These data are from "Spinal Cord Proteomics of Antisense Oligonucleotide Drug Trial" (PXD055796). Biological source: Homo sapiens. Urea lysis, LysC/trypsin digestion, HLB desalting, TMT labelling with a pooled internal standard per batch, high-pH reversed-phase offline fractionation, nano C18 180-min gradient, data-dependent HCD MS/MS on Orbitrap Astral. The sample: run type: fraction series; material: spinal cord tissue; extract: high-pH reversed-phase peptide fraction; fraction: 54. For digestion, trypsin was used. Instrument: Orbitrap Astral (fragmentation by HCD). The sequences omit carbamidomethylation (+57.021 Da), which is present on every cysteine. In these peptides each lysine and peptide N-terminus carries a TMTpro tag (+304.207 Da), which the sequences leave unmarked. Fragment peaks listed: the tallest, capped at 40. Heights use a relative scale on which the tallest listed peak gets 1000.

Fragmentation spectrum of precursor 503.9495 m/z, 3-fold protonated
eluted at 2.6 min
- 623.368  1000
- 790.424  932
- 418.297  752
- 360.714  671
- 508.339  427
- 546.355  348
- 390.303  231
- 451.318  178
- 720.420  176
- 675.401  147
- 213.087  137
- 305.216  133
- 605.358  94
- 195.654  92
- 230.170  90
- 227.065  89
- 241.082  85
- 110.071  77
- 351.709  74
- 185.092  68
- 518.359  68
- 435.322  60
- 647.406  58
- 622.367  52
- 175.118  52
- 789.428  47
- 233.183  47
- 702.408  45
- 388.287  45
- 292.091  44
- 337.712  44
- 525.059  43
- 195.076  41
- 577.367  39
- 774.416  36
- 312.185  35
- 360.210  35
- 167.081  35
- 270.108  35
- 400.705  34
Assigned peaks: 451.318 [y(1) +K]; 508.339 [y(2) +G]; 623.368 [y(3) +N(deam)]; 312.185 [y(3)²⁺]; 720.420 [y(4) +P]; 360.714 [y(4)²⁺]; 418.297 [b(1) +I]; 546.355 [b(2) +Q]; 675.401 [b(3) +E]; 790.424 [b(4) +D]; 605.358 [y(3)-H2O]; 702.408 [y(4)-H2O]; 390.303 [a(1)]; 518.359 [a(2)]; 647.406 [a(3)]; 185.092 [DP-CO internal]; 213.087 [DP internal]; 270.108 [PN(deam)G internal]; 305.216 [whole tag]
Best match: IQEDPN(deam)GK
How sure: 99%
Runners-up: nothing close
Calculated mass: 1508.8332 Da
Share of listed intensity explained: 83%
Bond coverage: 7 of 7
Protein's organism: Homo sapiens
Order taken from the database: none